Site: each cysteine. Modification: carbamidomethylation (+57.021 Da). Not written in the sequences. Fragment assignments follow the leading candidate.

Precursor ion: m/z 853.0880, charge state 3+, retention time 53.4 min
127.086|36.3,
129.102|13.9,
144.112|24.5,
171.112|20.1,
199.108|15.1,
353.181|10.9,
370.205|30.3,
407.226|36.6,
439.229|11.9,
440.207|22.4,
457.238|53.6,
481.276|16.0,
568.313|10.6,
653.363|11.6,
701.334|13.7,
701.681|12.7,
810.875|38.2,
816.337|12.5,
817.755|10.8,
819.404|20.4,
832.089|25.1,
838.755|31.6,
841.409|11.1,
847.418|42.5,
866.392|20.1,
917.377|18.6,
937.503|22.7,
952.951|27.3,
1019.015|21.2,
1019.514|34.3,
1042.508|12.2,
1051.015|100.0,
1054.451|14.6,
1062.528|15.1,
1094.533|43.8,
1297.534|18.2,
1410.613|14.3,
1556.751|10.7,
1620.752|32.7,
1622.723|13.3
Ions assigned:
816.337 y7
917.377 y8 +T
1054.451 y9 +H
1297.534 y11 +NE
1410.613 y12 +L
1620.752 y14 +PI
810.875 y14++
952.951 y17++ +GVQ
1051.015 y19++ +PV
1094.533 y20++ +S
819.404 y22+++ +PK(+43.01)
199.108 b2 +TP
370.205 b3 +K(+43.01)
457.238 b4 +S
653.363 b6 +PV
937.503 b9 +GVQ
129.102 y1-H2O
1556.751 y14-CH4SO
866.392 y15-NH3++
1019.015 y19-CH4SO++
1042.508 y19-NH3++
1062.528 y20-CH4SO++
353.181 b3-NH3
439.229 b4-H2O
440.207 b4-NH3
171.112 a2
847.418 precursor-NH3+++
481.276 internal PVGVQ
1019.514 y19-CH4SO++ isotope
Possible identities:
1. TPK(+43.01)SPVGVQPILNEHTFCAGM(+15.99)SK - 35%
2. (+43.01)-TPKSPVGVQPILNEHTFCAGM(+15.99)SK - 5%
Same sequence; the site is what is uncertain.

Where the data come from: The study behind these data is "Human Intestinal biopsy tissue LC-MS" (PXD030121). Biological source: Homo sapiens. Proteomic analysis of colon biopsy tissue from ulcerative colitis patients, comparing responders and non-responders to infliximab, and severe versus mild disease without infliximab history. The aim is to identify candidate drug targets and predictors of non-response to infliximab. Recorded for this sample: material: colon biopsy tissue; clinical group: severe ulcerative colitis; treatment: none (no infliximab history). For digestion, trypsin was used. Tandem mass spectra were obtained on Orbitrap Exploris 480 by means of HCD fragmentation.